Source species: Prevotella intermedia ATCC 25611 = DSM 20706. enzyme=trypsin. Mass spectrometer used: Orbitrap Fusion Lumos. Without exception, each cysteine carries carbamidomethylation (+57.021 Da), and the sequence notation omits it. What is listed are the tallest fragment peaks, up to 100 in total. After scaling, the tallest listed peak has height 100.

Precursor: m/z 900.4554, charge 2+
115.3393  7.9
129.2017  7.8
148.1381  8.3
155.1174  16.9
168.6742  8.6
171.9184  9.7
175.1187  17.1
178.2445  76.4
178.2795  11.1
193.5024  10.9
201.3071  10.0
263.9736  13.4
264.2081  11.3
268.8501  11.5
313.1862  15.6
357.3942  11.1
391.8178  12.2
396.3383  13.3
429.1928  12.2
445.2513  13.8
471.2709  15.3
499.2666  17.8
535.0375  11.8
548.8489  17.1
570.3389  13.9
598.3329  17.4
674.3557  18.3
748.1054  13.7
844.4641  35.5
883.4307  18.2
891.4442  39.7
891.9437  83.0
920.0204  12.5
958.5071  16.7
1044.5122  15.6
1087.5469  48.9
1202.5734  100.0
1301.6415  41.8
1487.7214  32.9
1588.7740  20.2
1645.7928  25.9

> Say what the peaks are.
m/z 175.1187: y1 +R
m/z 445.2513: y4 +NGV
m/z 674.3557: y6 +TQ
m/z 844.4641: y8 +GI
m/z 958.5071: y9 +N
m/z 1087.5469: y10 +E
m/z 1202.5734: y11 +D
m/z 1301.6415: y12 +V
m/z 1487.7214: y13 +W
m/z 1588.7740: y14 +T
m/z 1645.7928: y15 +G
m/z 155.1174: b1 +[Delta:H(2)C(2)]-K
m/z 313.1862: b3 +GT
m/z 499.2666: b4 +W
m/z 598.3329: b5 +V
m/z 471.2709: a4
m/z 570.3389: a5
m/z 891.4442: precursor-H2O++
m/z 891.9437: precursor-NH3++

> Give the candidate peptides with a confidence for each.
[Delta:H(2)C(2)]-KGTWVDENGITQNGVR
Confidence in the match: 90%

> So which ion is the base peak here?
Peak m/z 1202.5734 -> y11: the last 11 residues (DENGITQNGVR), charge 1+.

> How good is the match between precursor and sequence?
By calculation the m/z is 900.4554, which means an error of 0.0 ppm.

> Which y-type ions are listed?
y1, y4, y6, y8, y9, y10, y11, y12, y13, y14 and y15.

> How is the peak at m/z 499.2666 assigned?
The peak at m/z 499.2666 is assigned to b4, which represents the first 4 residues (KGTW), charge 1+.